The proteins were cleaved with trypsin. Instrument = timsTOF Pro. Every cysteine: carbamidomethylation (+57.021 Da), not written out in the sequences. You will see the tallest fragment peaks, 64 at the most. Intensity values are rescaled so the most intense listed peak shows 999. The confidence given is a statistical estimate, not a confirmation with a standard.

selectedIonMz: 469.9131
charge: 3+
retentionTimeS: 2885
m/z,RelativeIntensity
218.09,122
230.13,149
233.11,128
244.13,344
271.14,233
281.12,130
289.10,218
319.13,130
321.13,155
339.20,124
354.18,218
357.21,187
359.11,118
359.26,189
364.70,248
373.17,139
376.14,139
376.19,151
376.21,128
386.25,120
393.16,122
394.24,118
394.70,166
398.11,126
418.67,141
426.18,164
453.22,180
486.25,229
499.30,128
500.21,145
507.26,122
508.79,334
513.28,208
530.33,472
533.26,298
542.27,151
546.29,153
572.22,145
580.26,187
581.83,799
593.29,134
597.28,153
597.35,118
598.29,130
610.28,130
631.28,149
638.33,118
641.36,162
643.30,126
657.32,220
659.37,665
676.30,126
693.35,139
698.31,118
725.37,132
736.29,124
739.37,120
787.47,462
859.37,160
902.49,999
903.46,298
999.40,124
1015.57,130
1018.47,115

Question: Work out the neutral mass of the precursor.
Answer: 1406.717 Da, obtained as 3 × (m/z − 1.00728).

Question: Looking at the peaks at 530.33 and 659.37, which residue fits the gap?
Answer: The residue matching the gap of 129.04 is glutamate (E), residue mass 129.04.

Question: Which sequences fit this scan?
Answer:
* NMFLDKEGNVIK (confidence 99%)

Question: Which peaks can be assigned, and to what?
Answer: 359.26 = y3 +VIK, 530.33 = y5 +GN, 659.37 = y6 +E, 787.47 = y7 +K, 394.24 = y7^2+, 902.49 = y8 +D, 1015.57 = y9 +L, 581.83 = y10^2+ +F, 393.16 = b3 +NMF, 641.36 = y6-18, 638.33 = y11-18^2+, 271.14 = internal GNV, 486.25 = internal LDKE